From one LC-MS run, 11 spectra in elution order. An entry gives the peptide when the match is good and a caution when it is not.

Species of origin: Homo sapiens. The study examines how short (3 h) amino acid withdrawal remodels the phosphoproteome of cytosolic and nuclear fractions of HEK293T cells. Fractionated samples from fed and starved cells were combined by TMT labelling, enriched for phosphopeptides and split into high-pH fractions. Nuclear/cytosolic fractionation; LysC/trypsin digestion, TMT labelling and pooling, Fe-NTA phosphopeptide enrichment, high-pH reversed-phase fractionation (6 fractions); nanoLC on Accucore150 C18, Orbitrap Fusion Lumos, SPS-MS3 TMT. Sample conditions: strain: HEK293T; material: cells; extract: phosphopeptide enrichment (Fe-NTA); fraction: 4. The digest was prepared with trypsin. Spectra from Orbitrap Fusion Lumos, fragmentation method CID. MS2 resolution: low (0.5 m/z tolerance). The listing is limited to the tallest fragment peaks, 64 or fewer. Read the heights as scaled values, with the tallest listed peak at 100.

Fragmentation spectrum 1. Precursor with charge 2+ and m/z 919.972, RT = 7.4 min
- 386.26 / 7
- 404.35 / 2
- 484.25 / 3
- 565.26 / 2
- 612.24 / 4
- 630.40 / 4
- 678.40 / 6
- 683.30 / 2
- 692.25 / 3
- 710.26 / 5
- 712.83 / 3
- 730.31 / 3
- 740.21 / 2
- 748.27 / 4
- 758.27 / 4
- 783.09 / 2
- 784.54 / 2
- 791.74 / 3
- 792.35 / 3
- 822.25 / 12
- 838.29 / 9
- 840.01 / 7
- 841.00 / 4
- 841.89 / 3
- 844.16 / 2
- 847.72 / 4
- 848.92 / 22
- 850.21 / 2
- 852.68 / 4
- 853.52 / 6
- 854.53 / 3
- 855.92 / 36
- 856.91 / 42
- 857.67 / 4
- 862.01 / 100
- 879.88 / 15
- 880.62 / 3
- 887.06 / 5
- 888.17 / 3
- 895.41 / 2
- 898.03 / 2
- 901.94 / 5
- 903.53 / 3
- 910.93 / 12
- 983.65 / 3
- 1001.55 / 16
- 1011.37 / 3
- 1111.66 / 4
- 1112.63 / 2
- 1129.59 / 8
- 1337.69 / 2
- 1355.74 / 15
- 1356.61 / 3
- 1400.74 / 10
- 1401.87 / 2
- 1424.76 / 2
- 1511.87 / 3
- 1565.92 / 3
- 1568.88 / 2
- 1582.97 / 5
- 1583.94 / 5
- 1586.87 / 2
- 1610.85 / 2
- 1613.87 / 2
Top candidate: (+229.16)-SS(+79.97)PEQPRPSTSK(+229.16)
Estimated probability: 0.99
Labelled peaks: b2-H3PO4 = 386.26, b2 = 484.25, b4-H3PO4 = 612.24, y10(2+) = 678.40, b11-H3PO4(2+) = 683.30, b4-H2O = 692.25, b4 = 710.26, y11-H3PO4(2+) = 712.83, y5-H2O = 730.31, b5-H3PO4 = 740.21, y5 = 748.27, b5 = 838.29, precursor-H2O(2+) = 910.93, y7-H2O = 983.65, y7 = 1001.55, y8-H2O = 1111.66, y8 = 1129.59, y10-H2O = 1337.69, y10 = 1355.74, y10 iso1 = 1356.61, y11-H3PO4 = 1424.76

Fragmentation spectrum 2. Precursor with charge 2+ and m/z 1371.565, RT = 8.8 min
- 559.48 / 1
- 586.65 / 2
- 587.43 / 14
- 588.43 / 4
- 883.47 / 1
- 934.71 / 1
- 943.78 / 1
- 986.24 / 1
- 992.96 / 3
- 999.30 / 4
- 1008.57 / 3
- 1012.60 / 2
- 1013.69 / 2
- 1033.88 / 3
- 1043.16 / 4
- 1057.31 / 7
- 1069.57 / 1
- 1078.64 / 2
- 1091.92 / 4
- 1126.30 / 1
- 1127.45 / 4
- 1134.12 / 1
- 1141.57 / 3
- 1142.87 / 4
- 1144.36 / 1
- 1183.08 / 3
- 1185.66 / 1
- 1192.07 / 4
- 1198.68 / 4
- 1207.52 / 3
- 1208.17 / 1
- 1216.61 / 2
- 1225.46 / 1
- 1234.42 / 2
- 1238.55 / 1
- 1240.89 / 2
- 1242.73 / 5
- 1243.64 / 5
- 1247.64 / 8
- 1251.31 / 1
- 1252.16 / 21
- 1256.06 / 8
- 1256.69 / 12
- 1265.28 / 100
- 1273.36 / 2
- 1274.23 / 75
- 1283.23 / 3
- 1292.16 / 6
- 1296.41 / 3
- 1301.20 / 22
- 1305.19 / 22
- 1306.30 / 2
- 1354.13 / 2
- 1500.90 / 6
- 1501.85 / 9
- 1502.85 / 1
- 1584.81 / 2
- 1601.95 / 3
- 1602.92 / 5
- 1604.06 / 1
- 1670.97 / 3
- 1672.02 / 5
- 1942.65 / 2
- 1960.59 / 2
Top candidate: (+229.16)-K(+229.16)PAQEETEET(+79.97)SSQES(+79.97)AEED
Estimated probability: 0.45
Could also be: (+229.16)-K(+229.16)PAQEETEETS(+79.97)SQES(+79.97)AEED (confidence 0.25); (+229.16)-K(+229.16)PAQEETEETSS(+79.97)QES(+79.97)AEED (confidence 0.10); (+229.16)-K(+229.16)PAQEET(+79.97)EETSSQES(+79.97)AEED (confidence 0.10)
Positional isomers that this scan does not fully resolve.
Labelled peaks (top candidate): b1 = 587.43, b1 iso1 = 588.43, b5 = 1012.60, b5 iso1 = 1013.69, b15-H3PO4(2+) = 1091.92, b16-H3PO4(2+) = 1127.45, b6 = 1141.57, y10-H3PO4 = 1144.36, b7 = 1242.73, b7 iso1 = 1243.64, b18-H3PO4(2+) = 1256.06, y11-H3PO4 = 1273.36, b18(2+) = 1305.19, b9 = 1500.90, b11-H3PO4 = 1670.97

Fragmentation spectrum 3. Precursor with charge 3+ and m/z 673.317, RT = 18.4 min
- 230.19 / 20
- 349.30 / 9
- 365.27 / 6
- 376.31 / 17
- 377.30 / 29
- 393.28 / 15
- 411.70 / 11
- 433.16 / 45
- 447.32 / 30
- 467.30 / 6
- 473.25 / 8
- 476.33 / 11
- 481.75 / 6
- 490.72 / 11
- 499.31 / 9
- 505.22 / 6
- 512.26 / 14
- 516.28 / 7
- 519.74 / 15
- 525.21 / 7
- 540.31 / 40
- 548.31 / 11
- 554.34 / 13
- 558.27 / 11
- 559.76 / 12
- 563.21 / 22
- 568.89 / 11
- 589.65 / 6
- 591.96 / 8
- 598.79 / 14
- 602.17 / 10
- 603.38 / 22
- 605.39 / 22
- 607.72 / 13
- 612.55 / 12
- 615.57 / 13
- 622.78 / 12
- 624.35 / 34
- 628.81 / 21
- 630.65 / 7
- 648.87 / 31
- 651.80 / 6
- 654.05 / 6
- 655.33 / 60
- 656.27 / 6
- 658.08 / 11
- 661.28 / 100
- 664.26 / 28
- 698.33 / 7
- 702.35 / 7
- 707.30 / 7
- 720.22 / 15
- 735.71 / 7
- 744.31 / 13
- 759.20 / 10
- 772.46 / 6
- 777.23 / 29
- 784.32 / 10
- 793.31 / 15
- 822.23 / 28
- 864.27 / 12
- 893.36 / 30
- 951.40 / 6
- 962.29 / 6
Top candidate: (+229.16)-SLS(+79.97)PGAASSSSGDGDGK(+229.16)
Estimated probability: 0.90
Could also be: (+229.16)-S(+79.97)LSPGAASSSSGDGDGK(+229.16) (confidence 0.10)
Positional isomers that this scan does not fully resolve.
Labelled peaks (top candidate): y2 = 433.16, b7(2+) = 447.32, y8-H2O(2+) = 467.30, y8(2+) = 476.33, b8-H2O(2+) = 481.75, b8(2+) = 490.72, y9(2+) = 519.74, b9-H2O(2+) = 525.21, y3 = 548.31, y10(2+) = 563.21, y11-H2O(2+) = 589.65, y11(2+) = 598.79, b13-H2O(2+) = 698.33, b13(2+) = 707.30, y5 = 720.22, b14(2+) = 735.71, b15-H3PO4(2+) = 744.31, y6 = 777.23, b15-H2O(2+) = 784.32, b15(2+) = 793.31, b6 = 822.23, y7 = 864.27, b7 = 893.36, y8 = 951.40, b8-H2O = 962.29

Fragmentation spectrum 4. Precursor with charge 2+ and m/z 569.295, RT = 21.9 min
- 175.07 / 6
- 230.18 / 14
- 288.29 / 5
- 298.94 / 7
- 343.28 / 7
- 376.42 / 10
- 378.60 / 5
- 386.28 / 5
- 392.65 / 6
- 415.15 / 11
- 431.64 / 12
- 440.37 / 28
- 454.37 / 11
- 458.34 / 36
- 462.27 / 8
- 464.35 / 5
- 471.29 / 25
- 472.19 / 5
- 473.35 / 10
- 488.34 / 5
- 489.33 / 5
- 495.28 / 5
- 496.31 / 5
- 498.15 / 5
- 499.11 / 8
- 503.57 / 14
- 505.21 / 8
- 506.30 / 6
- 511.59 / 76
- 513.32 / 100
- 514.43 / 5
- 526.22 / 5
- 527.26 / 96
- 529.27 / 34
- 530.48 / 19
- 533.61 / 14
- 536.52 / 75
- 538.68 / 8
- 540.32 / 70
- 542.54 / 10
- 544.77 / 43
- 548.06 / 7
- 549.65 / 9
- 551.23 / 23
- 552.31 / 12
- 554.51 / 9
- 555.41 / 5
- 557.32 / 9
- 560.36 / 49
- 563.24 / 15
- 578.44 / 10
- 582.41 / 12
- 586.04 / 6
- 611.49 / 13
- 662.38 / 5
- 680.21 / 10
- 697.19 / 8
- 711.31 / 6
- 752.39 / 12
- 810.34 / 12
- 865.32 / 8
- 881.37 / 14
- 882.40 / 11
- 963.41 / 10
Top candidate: (+229.16)-LDS(+79.97)PQIR
Estimated probability: 0.98
Labelled peaks: y1 = 175.07, y2 = 288.29, b1 = 343.28, b2-H2O = 440.37, b2 = 458.34, y4-H2O = 495.28, y4-NH3 = 496.31, y4 = 513.32, y4 iso1 = 514.43, b3-H3PO4 = 527.26, precursor-H2O(2+) = 560.36, y5-H3PO4 = 582.41, y5-H2O = 662.38, y5 = 680.21, y6-H3PO4 = 697.19, b5-H3PO4 = 752.39, b6-H3PO4 = 865.32, b6 = 963.41

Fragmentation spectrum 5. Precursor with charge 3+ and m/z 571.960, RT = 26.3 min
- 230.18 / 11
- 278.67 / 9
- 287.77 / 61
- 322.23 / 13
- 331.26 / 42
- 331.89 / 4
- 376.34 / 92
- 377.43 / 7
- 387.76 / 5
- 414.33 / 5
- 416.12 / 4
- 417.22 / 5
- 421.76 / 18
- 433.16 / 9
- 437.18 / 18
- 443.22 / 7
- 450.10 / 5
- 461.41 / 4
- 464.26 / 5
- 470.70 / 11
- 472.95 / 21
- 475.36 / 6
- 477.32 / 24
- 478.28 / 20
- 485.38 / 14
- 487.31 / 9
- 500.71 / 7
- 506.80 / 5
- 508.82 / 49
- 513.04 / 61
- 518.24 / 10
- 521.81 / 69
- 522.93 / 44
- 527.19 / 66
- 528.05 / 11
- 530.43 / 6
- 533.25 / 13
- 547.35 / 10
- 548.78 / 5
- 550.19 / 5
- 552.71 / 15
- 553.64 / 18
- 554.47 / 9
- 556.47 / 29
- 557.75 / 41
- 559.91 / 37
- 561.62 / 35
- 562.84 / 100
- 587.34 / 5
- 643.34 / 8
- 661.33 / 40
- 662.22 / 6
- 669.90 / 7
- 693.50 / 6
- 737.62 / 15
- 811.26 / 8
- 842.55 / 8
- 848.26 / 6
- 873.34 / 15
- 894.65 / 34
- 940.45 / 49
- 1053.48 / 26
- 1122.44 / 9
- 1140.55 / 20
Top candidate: (+229.16)-T(+79.97)PSSEEISPTK(+229.16)
Estimated probability: 0.55
Could also be: (+229.16)-TPS(+79.97)SEEISPTK(+229.16) (confidence 0.20); (+229.16)-TPSS(+79.97)EEISPTK(+229.16) (confidence 0.20)
Positional isomers that this scan does not fully resolve.
Labelled peaks (top candidate): y3(2+) = 287.77, y4(2+) = 331.26, y1 = 376.34, y1 iso1 = 377.43, y5(2+) = 387.76, b6-H3PO4(2+) = 421.76, b6(2+) = 470.70, y2 = 477.32, b7-H2O(2+) = 518.24, b8-H3PO4(2+) = 521.81, b7(2+) = 527.19, y3-H2O = 556.47, y4 = 661.33, y4 iso1 = 662.22, b10(2+) = 669.90, b5 = 811.26, b6-H3PO4 = 842.55, b6 = 940.45, b7 = 1053.48, b8 = 1140.55

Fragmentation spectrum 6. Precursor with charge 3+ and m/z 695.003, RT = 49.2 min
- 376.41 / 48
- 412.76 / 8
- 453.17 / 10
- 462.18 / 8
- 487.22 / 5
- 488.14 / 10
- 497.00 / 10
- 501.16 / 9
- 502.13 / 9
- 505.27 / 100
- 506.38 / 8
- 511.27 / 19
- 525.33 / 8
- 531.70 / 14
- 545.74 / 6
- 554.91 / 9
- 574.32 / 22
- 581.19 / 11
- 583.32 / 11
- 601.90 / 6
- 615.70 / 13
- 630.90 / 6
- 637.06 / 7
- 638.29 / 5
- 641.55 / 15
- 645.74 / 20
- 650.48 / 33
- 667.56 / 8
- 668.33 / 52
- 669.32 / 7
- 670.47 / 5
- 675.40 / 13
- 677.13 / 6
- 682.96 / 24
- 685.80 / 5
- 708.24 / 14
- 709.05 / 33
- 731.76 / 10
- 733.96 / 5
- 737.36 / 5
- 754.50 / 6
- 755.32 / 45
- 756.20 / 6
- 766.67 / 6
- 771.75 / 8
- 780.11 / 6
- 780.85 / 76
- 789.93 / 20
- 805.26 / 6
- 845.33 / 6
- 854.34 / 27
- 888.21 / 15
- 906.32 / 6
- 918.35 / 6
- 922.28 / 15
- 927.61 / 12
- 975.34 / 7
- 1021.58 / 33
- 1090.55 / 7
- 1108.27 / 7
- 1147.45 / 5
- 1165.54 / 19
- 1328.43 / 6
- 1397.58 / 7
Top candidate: (+229.16)-TTS(+79.97)PPEVSGYSYEK(+229.16)
Estimated probability: 0.80
Could also be: (+229.16)-TT(+79.97)SPPEVSGYSYEK(+229.16) (confidence 0.10); (+229.16)-T(+79.97)TSPPEVSGYSYEK(+229.16) (confidence 0.05)
Positional isomers that this scan does not fully resolve.
Labelled peaks (top candidate): y1 = 376.41, b7-H3PO4(2+) = 462.18, y2-H2O = 487.22, y6(2+) or y2-NH3 = 488.14, b3-H3PO4 = 501.16, y2 = 505.27, y2 iso1 = 506.38, b7(2+) = 511.27, y7(2+) = 531.70, b8-H2O(2+) = 545.74, b8(2+) = 554.91, b9-H2O(2+) = 574.32, b3-H2O or y8(2+) = 581.19, b9(2+) = 583.32, b10-H3PO4(2+) = 615.70, y9(2+) = 645.74, y3 = 668.33, y3 iso1 = 669.32, b11(2+) = 708.24, y11-H2O(2+) = 733.96, y4-H2O = 737.36, y4 = 755.32, y4 iso1 = 756.20, b12-H2O(2+) = 780.85, b12(2+) = 789.93, b13-H3PO4(2+) = 805.26, b13-H2O(2+) = 845.33, b13(2+) = 854.34, y5 = 918.35, b6 = 922.28, y6 = 975.34, b7 = 1021.58, b8-H2O = 1090.55, b9-H2O = 1147.45, b9 = 1165.54, b10 = 1328.43, b11-H2O = 1397.58

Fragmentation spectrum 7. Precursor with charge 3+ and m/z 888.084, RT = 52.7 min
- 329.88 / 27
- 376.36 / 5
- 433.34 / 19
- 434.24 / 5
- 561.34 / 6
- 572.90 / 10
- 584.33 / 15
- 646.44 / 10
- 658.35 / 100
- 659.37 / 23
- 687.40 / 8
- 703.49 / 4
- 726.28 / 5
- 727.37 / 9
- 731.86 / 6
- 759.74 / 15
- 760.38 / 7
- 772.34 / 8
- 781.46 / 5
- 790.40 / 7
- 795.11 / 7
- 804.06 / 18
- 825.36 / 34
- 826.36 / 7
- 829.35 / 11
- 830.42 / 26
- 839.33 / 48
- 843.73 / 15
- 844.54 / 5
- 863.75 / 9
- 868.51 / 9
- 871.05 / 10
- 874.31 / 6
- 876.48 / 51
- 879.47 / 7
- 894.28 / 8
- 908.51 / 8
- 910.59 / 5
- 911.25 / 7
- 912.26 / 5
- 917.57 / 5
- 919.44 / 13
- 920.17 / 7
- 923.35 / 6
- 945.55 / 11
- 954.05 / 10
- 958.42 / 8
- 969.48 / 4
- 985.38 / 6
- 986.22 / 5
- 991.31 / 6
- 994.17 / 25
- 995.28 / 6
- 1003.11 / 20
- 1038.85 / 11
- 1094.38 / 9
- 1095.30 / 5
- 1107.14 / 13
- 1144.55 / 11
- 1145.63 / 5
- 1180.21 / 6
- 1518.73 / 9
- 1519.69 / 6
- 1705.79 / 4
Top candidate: (+229.16)-LS(+79.97)SEVSGSGSGNFGEEGNPQGK(+229.16)
Estimated probability: 0.50
Could also be: (+229.16)-LSS(+79.97)EVSGSGSGNFGEEGNPQGK(+229.16) (confidence 0.45)
Positional isomers that this scan does not fully resolve.
Labelled peaks (top candidate): y4(2+) = 329.88, y1 = 376.36, y2 = 433.34, y2 iso1 = 434.24, y3 = 561.34, y9(2+) = 572.90, y10(2+) = 646.44, y4 = 658.35, y4 iso1 = 659.37, y11(2+) = 703.49, b4 = 726.28, b5-H3PO4 = 727.37, y12(2+) = 731.86, b13(2+) = 759.74, y5 = 772.34, y14(2+) or b15-H3PO4(2+) = 804.06, b5 = 825.36, b5 iso1 = 826.36, y6 = 829.35, b16-H3PO4(2+) = 868.51, b16-H2O(2+) = 908.51, y17-H2O(2+) = 910.59, b16(2+) = 917.57, y17(2+) = 919.44, b18-H3PO4(2+) = 954.05, b7 = 969.48, b18-H2O(2+) = 994.17, b18(2+) = 1003.11, y9 = 1144.55, y9 iso1 = 1145.63, b13 = 1518.73, b13 iso1 = 1519.69

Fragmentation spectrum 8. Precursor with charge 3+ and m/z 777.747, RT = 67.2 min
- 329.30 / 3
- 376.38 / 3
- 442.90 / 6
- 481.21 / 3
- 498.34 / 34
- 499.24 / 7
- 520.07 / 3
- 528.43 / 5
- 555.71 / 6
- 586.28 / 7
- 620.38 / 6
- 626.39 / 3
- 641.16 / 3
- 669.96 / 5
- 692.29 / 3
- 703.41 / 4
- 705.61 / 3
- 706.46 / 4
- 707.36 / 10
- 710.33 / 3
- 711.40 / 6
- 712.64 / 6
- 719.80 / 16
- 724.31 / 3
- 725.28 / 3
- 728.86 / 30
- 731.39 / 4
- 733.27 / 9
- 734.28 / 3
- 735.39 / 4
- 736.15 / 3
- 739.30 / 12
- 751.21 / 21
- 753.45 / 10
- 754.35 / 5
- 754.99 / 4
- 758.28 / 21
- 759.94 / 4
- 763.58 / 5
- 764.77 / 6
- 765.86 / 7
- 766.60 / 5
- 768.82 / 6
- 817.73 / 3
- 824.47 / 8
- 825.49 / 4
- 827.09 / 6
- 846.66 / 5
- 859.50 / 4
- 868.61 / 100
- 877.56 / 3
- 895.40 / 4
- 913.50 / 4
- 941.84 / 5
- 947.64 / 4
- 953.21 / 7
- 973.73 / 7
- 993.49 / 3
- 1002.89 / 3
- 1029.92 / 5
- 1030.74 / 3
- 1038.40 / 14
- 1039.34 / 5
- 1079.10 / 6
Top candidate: (+229.16)-VQEAARPEEVVSQT(+79.97)PLLR
Estimated probability: 0.90
Could also be: (+229.16)-VQEAARPEEVVS(+79.97)QTPLLR (confidence 0.10)
Positional isomers that this scan does not fully resolve.
Labelled peaks (top candidate): b1 = 329.30, y4 = 498.34, y4 iso1 = 499.24, b3 = 586.28, b11(2+) = 719.80, y13-H3PO4(2+) = 753.45, y15-H3PO4(2+) = 824.47, b14-H3PO4(2+) = 868.61, b16-H3PO4(2+) = 973.73, y8 = 993.49

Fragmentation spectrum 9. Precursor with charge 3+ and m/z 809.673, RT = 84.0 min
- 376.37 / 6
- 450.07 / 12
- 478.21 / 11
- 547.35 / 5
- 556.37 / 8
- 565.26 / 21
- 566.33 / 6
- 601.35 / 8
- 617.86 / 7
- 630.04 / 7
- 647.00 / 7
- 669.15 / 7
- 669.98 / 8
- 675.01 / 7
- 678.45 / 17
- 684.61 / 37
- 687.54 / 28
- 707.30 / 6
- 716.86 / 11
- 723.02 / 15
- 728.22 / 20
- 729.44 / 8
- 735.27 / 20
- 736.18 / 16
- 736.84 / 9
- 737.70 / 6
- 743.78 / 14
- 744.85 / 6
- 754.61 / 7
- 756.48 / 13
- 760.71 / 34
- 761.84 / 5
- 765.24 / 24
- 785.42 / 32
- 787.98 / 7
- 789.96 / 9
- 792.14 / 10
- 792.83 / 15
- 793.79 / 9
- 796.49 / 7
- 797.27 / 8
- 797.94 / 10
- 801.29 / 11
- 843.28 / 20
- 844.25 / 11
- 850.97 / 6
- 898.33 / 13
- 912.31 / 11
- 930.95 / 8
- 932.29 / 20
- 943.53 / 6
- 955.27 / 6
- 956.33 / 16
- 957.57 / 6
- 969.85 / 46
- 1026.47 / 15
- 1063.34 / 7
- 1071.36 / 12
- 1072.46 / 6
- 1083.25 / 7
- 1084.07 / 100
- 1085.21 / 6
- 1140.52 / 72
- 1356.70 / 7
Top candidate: (+229.16)-SAAEM(+15.99)YGS(+79.97)SFDLDYDFQR
Estimated probability: 0.60
Could also be: (+229.16)-SAAEM(+15.99)YGSS(+79.97)FDLDYDFQR (confidence 0.40)
Positional isomers that this scan does not fully resolve.
Labelled peaks (top candidate): y3 = 450.07, b9-H3PO4(2+) = 556.37, y4 = 565.26, y4 iso1 = 566.33, b11-H3PO4(2+) or y11-H3PO4(2+) = 687.54, a5 = 707.30, y5 = 728.22, b5 = 735.27, y11(2+) = 736.84, b12-H3PO4(2+) = 743.78, y12(2+) = 765.24, b12(2+) = 792.83, y13-H3PO4(2+) = 797.94, b13-H3PO4(2+) = 801.29, y6 = 843.28, y6 iso1 = 844.25, b6 = 898.33, b14(2+) = 932.29, b7 = 955.27, y7 = 956.33, y8 = 1071.36, y8 iso1 = 1072.46

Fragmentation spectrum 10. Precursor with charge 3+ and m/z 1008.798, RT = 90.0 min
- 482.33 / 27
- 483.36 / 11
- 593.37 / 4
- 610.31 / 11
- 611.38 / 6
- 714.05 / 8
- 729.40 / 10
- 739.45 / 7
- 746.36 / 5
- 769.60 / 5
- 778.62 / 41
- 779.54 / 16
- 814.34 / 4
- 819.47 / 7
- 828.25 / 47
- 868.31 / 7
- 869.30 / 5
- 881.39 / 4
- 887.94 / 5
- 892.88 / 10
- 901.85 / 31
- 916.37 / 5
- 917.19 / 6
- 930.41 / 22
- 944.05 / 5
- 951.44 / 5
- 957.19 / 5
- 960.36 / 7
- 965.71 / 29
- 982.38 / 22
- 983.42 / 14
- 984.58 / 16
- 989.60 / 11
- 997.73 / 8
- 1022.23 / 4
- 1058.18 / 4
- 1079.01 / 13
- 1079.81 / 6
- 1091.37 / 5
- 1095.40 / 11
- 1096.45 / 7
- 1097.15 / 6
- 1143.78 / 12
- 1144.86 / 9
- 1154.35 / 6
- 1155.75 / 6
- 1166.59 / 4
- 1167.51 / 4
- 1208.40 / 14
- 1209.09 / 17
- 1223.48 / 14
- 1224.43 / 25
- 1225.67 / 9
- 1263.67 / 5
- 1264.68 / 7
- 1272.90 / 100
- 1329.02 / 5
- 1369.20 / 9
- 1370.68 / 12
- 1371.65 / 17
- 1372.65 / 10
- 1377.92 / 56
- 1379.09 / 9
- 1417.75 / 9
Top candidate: (+229.16)-HFS(+79.97)QSEETGNEVFGALNEEQPLPR
Estimated probability: 0.65
Could also be: (+229.16)-HFSQS(+79.97)EETGNEVFGALNEEQPLPR (confidence 0.25); (+229.16)-HFSQSEET(+79.97)GNEVFGALNEEQPLPR (confidence 0.10)
Positional isomers that this scan does not fully resolve.
Labelled peaks (top candidate): y4 = 482.33, y4 iso1 = 483.36, y5 = 610.31, y5 iso1 = 611.38, b10(2+) = 714.05, b11-H3PO4(2+) = 729.40, y6 = 739.45, b11(2+) or b12-H3PO4(2+) = 778.62, b12(2+) = 828.25, b13(2+) = 901.85, b15-H3PO4(2+) = 916.37, b15(2+) = 965.71, y8 = 982.38, y8 iso1 = 983.42, b17(2+) = 1079.01, y9 = 1095.40, y9 iso1 = 1096.45, b18(2+) = 1143.78, b7 = 1154.35, y10 = 1166.59, b19(2+) = 1208.40, y11 = 1223.48, y12 = 1370.68

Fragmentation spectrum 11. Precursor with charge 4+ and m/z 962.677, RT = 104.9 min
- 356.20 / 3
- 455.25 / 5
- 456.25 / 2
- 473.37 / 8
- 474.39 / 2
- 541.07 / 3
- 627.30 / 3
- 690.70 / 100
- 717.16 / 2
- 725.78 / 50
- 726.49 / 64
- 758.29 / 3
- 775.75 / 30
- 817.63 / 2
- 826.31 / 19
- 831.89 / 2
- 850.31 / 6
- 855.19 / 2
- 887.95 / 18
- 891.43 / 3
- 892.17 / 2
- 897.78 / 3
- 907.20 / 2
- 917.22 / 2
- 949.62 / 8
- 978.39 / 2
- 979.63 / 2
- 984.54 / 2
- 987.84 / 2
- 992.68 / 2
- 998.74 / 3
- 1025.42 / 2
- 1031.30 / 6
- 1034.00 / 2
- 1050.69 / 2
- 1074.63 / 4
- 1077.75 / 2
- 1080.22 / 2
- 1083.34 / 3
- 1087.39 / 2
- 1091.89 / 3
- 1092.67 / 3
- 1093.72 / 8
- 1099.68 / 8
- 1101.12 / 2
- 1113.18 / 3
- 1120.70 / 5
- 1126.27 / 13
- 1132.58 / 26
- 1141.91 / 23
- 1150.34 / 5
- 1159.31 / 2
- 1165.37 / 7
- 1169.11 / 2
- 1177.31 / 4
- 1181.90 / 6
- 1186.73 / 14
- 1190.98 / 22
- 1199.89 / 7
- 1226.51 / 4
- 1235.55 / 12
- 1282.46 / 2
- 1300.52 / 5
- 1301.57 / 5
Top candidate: (+42.01)-ALEVGDMEDGQLS(+79.97)DS(+79.97)DSDMTVAPSDRPLQLPK(+229.16)
Estimated probability: 0.60
Could also be: (+42.01)-ALEVGDMEDGQLS(+79.97)DSDS(+79.97)DMTVAPSDRPLQLPK(+229.16) (confidence 0.25); (+42.01)-ALEVGDMEDGQLSDS(+79.97)DS(+79.97)DMTVAPSDRPLQLPK(+229.16) (confidence 0.15)
Positional isomers that this scan does not fully resolve.
Labelled peaks (top candidate): b3 = 356.20, b4 = 455.25, b4 iso1 = 456.25, y2 = 473.37, y2 iso1 = 474.39, y7(2+) = 541.07, b6 = 627.30, y10(2+) = 690.70, y11(2+) = 725.78, b7 = 758.29, y12(2+) = 775.75, y13(2+) or b15-H3PO4(2+) = 826.31, y21(3+) = 887.95, y16(2+) = 992.68, b19(2+) = 1099.68, b12 = 1300.52, b12 iso1 = 1301.57